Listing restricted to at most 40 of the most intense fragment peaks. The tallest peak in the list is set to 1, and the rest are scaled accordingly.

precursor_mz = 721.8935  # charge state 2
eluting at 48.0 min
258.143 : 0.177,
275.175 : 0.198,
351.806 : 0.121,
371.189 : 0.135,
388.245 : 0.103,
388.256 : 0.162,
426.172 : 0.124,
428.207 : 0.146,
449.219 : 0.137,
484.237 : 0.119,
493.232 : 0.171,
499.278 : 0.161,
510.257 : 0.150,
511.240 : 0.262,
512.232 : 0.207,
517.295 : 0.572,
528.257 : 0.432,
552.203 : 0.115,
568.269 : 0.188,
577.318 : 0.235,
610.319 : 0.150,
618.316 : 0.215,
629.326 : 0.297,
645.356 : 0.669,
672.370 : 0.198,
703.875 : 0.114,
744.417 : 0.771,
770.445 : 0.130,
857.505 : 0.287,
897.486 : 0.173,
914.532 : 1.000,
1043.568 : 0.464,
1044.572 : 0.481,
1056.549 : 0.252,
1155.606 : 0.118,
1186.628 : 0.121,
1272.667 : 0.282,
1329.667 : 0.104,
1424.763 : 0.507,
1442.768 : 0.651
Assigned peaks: 275.175 -> y2 +QK, 388.256 -> y3 +L, 517.295 -> y4 +E, 645.356 -> y5 +Q, 744.417 -> y6 +V, 857.505 -> y7 +L, 914.532 -> y8 +G, 1043.568 -> y9 +E, 1272.667 -> y11 +TQ, 258.143 -> y2-NH3, 499.278 -> y4-H2O, 577.318 -> y10-H2O²⁺, 512.232 -> b5-NH3, 568.269 -> b6-H2O, 371.189 -> internal QEL, 1044.572 -> y9 isotope
Sequences that fit:
  LGTQEGLVQELQK (confidence 99%)
Calculated monoisotopic mass: 1441.7777 Da; Precursor mass error: -3.6 ppm; Bonds covered: 9 of 12; Source protein: Kinesin-like protein (KIFC1, A0AAA9SUF6); Position in protein: 217-229; Order not fixed by the main ion series: L1-G2, T3-Q4, Q12-K13

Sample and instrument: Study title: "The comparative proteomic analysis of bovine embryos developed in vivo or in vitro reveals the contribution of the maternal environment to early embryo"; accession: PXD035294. The analysed material came from Bos taurus. Proteins were cut into peptides with trypsin. Acquisition instrument: timsTOF.